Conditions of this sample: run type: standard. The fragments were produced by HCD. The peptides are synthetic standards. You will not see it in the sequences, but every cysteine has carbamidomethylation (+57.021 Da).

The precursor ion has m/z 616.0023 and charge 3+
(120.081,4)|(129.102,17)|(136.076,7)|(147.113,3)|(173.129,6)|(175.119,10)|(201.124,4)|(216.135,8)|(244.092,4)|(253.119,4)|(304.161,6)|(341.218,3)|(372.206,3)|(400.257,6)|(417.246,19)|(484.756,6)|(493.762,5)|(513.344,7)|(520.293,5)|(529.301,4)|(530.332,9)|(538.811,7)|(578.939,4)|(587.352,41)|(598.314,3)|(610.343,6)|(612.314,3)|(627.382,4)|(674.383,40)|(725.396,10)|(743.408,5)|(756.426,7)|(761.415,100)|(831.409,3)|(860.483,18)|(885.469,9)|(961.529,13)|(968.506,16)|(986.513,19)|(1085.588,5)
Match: SKALLNEETVSSGIIER [very high, 98%]
Error: +0.4 ppm | Bond coverage: 14 of 16 | Measured neutral mass: 1844.985 Da
Explained peaks: 173.129 int(TV-CO), 175.119 y1, 201.124 int(TV), 216.135 b2, 244.092 int(NE), 304.161 y2, 341.218 int(LLN), 372.206 y7-H2O 2+, 400.257 b4, 417.246 y3, 484.756 b9-H2O 2+, 493.762 b9 2+, 513.344 b5, 530.332 y4, 587.352 y5, 627.382 b6, 674.383 y6, 743.408 y7-H2O, 756.426 b7, 761.415 y7, 860.483 y8, 885.469 b8, 961.529 y9, 968.506 b9-H2O, 986.513 b9, 1085.588 b10